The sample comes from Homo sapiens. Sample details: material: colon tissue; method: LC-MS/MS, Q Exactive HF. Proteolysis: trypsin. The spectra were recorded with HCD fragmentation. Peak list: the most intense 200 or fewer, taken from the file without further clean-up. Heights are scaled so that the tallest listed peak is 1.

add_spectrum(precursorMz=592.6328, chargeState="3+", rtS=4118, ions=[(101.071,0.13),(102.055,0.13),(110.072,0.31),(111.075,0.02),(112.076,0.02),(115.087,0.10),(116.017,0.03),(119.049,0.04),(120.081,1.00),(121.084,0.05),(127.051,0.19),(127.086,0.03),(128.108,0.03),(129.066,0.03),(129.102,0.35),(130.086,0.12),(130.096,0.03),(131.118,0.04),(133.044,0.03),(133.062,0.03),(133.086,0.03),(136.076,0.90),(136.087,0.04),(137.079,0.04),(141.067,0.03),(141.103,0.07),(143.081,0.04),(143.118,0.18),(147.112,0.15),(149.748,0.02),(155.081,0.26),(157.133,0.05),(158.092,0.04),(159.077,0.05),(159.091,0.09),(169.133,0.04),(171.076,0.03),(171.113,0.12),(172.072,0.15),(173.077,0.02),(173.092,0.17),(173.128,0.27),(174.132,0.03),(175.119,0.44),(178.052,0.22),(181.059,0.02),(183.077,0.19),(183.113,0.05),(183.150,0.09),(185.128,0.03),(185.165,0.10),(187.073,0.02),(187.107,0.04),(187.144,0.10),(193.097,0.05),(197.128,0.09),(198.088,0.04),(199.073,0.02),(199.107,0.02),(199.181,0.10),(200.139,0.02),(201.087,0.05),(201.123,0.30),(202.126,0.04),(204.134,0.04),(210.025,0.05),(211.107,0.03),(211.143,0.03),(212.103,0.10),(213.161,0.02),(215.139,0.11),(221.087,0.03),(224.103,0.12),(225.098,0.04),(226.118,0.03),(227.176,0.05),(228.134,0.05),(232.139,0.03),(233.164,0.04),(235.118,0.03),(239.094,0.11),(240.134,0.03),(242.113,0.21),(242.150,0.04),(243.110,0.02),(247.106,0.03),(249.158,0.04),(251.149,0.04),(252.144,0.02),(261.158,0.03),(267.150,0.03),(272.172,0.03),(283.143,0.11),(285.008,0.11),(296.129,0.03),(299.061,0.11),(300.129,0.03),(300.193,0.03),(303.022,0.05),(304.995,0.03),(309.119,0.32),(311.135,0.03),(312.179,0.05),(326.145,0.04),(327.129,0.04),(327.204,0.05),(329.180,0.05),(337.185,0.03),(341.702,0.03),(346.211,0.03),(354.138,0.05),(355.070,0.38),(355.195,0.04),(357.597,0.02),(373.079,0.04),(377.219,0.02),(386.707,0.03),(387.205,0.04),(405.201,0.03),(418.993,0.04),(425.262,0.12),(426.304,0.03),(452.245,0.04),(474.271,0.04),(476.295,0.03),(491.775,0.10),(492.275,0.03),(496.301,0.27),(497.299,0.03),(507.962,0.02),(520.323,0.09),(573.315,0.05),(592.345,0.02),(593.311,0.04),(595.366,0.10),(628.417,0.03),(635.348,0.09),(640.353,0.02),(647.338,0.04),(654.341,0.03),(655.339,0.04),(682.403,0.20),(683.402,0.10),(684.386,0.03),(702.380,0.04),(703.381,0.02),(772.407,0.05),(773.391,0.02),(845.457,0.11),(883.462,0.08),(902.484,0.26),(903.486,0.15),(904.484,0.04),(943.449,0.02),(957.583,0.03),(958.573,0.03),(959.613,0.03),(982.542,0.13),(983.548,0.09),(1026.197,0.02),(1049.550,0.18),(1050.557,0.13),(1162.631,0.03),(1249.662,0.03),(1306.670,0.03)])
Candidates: {"EAGNPGSLFGYSVALHR isolated at M+1": 0.90}
Chemical formula: C79H119N23O24
Bond coverage: 14 of 16
Protein match: Integrin alpha-3 (ITGA3, P26006)
Protein positions: 44-60
Protein's organism: Homo sapiens
Measured neutral mass: 1774.877 Da (M+1 peak)
Order not fixed by the main ion series: E1-A2, G3-N4
Matched peaks:
102.055 a1
110.072 imm. H
111.075 imm. H iso1
120.081 imm. F
121.084 imm. F iso1
136.076 imm. Y
137.079 imm. Y iso1
158.092 y1-NH3
173.092 a2
175.119 y1
183.077 b2-H2O
201.087 b2
224.103 int PGS-H2O
242.113 int PGS
243.110 int AGN
312.179 y2
326.145 int GNPG
341.702 y6++
354.138 b4-H2O
355.195 int PGSL
425.262 y3
496.301 y4
573.315 y10-NH3++
595.366 y5
682.403 y6
683.402 y6 iso1
702.380 y13++
845.457 y7
902.484 y8
903.486 y8 iso1
904.484 y8 iso2
1049.550 y9
1050.557 y9 iso1
1162.631 y10
1249.662 y11
1306.670 y12